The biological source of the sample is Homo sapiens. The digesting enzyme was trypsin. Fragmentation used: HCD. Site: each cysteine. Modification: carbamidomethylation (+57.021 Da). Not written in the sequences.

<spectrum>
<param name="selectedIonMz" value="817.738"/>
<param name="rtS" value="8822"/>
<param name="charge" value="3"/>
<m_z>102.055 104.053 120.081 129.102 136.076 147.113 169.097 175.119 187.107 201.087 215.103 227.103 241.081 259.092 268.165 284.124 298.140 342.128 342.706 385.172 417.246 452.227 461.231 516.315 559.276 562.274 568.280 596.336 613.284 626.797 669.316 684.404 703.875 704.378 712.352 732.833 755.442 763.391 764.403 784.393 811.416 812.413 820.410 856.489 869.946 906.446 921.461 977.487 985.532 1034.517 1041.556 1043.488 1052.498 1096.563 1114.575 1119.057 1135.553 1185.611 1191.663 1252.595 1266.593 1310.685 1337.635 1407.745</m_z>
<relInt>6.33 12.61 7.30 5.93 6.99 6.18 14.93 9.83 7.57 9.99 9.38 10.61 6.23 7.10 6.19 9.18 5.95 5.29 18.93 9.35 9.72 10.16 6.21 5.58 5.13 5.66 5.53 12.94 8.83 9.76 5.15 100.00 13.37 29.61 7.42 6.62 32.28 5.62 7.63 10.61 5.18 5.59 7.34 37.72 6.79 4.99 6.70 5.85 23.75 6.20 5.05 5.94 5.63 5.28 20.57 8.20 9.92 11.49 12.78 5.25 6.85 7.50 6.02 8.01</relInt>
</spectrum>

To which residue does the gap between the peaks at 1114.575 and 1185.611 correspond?
Delta = 71.036; match: alanine (A) (residue mass 71.037).

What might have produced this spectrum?
VDPAGRYFAGTMAEETAPAVLER [very high]

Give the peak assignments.
immonium E 102.055, immonium M 104.053, immonium F 120.081, immonium Y 136.076, internal-PA 169.097, y(1) 175.119, a(2) 187.107, internal-AE 201.087, b(2) 215.103, internal-EE-H2O 241.081, internal-EE 259.092, internal-PAV 268.165, internal-DPA 284.124, y(6)++ 342.706, y(3) 417.246, y(4) 516.315, b(11)-H2O++ 559.276, b(11)++ 568.280, b(13)++ 669.316, y(6) 684.404, y(7) 755.442, y(8) 856.489, b(8) 906.446, b(9) 977.487, y(9) 985.532, y(10)-H2O 1096.563, y(10) 1114.575, y(21)++ 1119.057, b(11) 1135.553, y(11) 1185.611, b(12) 1266.593, b(13) 1337.635